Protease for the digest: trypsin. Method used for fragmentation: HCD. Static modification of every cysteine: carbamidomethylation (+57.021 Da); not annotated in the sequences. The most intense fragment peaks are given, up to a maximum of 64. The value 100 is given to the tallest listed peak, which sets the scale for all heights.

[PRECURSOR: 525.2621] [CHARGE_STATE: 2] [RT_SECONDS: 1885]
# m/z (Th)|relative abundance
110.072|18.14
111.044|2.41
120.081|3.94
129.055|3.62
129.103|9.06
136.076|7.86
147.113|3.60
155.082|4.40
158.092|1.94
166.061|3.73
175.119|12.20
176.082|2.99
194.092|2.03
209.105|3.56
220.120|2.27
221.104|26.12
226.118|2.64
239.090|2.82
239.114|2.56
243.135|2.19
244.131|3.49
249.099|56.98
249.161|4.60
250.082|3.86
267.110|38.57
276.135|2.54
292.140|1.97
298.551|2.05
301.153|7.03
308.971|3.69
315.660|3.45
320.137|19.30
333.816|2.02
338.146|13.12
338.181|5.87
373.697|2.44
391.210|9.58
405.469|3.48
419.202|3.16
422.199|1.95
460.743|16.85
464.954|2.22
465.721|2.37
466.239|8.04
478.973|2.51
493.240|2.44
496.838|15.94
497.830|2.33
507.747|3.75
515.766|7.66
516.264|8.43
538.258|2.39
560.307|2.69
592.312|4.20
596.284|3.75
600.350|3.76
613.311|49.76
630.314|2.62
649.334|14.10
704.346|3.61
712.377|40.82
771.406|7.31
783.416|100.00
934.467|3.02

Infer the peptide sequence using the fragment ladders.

In neutral form, the 2+ precursor at m/z 525.2621 has a mass of 1048.510 Da.

The y ladder begins at 19.018 (water plus a proton) and is read from the C-terminus:
y1 175.119: +156.101 = R
y2 338.181: +163.062 = Y
y3 466.239: +128.058 = Q
y4 613.311: +147.072 = F
y5 712.377: +99.066 = V
y6 783.416: +71.039 = A
Interval from the last y ion to the full peptide (MH+): 266.10 = possibly E + H

The b-ion series, read from the N-terminus, with a start of 1.007 (one proton):
b2 267.110: +266.103 = possibly E + H
b3 338.146: +71.036 = A

Reading, N- to C-terminus: (266.103 Da)AVFQYR (unresolved stretches are given as masses).

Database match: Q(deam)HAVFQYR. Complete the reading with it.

Q(deam)H accounts for the 266.103 gap (calc. 266.102).
Total: 1048.509 Da calculated, 1048.510 Da from the precursor.

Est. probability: 0.99
Peak assignments:
y6	783.416
b2-18	249.099
y4	613.311
y5	712.377
b2	267.110
b3-18	320.137
Imm-H	110.072
y7^2	460.743
b3	338.146
y1	175.119
y3	466.239
Imm-Y	136.076
y2	338.181
Imm-F	120.081
b2-17	250.082
y4-17	596.284
int. HA	209.105
b4-18	419.202
a2	239.114
int. FQ	276.135
y1-17	158.092